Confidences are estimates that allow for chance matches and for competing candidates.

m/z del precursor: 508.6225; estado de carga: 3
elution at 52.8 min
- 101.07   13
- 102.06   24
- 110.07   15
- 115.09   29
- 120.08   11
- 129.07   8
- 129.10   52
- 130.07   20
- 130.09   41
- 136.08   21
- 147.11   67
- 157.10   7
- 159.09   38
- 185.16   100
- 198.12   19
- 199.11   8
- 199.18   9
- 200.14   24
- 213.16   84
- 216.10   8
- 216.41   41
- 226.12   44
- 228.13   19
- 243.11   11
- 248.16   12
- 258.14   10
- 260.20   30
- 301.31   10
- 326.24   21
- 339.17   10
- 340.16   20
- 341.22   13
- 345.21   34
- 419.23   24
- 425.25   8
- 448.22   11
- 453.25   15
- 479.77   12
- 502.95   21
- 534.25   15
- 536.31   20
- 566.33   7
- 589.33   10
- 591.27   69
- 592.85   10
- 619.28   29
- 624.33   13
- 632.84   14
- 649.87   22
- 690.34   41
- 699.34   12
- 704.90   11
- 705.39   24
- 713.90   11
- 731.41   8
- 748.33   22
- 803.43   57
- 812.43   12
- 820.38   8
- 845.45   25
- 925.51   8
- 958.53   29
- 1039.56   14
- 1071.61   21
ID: PQNLLINERGELK
Est. probability: 99%
Modifications: none
Chemical formula: C66H114N20O21
Monoisotopic mass: 1522.8467 Da
Precursor mass error: -0.7 ppm
Backbone bonds with an ion: 9 of 12
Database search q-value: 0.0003
Residues whose order the peaks leave open: E8-E11
Identified fragments:
- y1, 147.11
- y1-H2O, 129.10
- b2, 226.12
- y1-NH3, 130.09
- y2, 260.20
- y8, 958.53
- y7, 845.45
- y12-NH3²⁺, 705.39
- Imm-E, 102.06
- y11²⁺, 649.87
- precursor-NH3³⁺, 502.95
- y9, 1071.61
- y9²⁺, 536.31
- b3, 340.16
- a2, 198.12
- b4, 453.25
- b11²⁺, 632.84
- internal NLL, 341.22
- Imm-Q, 101.07
- b11-NH3²⁺, 624.33
- y8²⁺, 479.77
- y12²⁺, 713.90
- y12-H2O²⁺, 704.90
- y10²⁺, 592.85
- y6, 731.41
- a4, 425.25
- b5, 566.33

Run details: The sample comes from Mus musculus. Label-free total protein approach proteomics comparing young (1 month) and aged (22 month) mouse brains. Hippocampus, frontal cortex and cerebellum from five animals per age group were analysed to assess age-related changes in energy metabolism and neurotransmission proteins. Sample details: strain: C57BL/10J; extract: SDS lysate, MED FASP LysC and trypsin digest. Cleavage enzyme: trypsin. Fragmentation: HCD; instrument: Q Exactive HF.